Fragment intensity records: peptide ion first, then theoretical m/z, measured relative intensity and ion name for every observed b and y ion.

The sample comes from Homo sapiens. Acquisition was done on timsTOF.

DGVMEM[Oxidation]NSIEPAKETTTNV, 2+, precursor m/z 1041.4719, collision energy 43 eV
333.177   696 (y3)
434.225   494 (y4)
792.410   864 (y7)
793.286   640 (b7)
863.447   999 (y8)
960.500   460 (y9)
1089.542   573 (y10)
1122.444   988 (b10)
1290.534   808 (b12)
1679.779   438 (y15)

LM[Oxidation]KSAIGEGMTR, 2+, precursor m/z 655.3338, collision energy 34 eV
476.254   268 (b4)
547.291   865 (b5)
650.293   511 (y6)
763.377   440 (y7)
834.414   999 (y8)
846.439   802 (b8)
1034.501   590 (b10)
1196.576   629 (y11)

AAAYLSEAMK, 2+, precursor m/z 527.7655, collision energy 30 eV
278.153   999 (y2)
478.233   616 (y4)
565.265   583 (y5)
678.349   975 (y6)
706.341   783 (b7)
841.412   783 (y7)
912.450   583 (y8)
983.487   496 (y9)

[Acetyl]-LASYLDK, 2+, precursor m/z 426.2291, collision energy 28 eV
262.140   999 (y2)
375.224   210 (y3)
477.234   152 (b4)
538.287   111 (y4)
625.319   835 (y5)
696.356   317 (y6)

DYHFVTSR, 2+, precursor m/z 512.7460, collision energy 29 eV
262.151   244 (y2)
279.098   278 (b2)
363.199   180 (y3)
416.156   428 (b3)
462.267   740 (y4)
563.225   323 (b4)
609.336   999 (y5)
662.293   188 (b5)
746.394   567 (y6)
850.373   315 (b7)

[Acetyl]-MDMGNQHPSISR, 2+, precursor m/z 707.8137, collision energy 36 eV
262.151   198 (y2)
289.085   380 (b2)
420.126   228 (b3)
462.267   203 (y4)
477.147   73 (b4)
559.320   999 (y5)
591.190   122 (b5)
696.379   328 (y6)
719.249   108 (b6)
824.437   225 (y7)
856.308   384 (b7)
938.480   127 (y8)
953.360   189 (b8)
995.502   279 (y9)
1040.392   189 (b9)
1126.542   142 (y10)
1241.569   171 (y11)